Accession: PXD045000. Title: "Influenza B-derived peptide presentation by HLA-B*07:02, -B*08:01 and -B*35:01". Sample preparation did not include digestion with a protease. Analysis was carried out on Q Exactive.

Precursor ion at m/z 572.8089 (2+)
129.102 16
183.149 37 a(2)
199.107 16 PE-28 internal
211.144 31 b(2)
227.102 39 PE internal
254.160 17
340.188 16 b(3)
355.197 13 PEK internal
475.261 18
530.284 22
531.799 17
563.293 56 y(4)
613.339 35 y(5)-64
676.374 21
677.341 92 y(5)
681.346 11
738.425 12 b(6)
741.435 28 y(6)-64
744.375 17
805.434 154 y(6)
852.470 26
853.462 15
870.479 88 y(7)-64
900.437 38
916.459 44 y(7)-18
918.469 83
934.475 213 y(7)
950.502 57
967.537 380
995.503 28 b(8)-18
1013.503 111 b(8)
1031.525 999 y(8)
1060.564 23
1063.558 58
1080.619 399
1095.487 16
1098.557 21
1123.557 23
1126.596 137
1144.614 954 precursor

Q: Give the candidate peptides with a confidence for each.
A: {"LPEKNRQM(ox)L": "99%"}

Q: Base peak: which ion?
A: The ion at m/z 1031.525 is y(8), corresponding to the last 8 residues (PEKNRQML), charge 1+.

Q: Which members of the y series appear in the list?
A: y4, y5, y6, y7 and y8.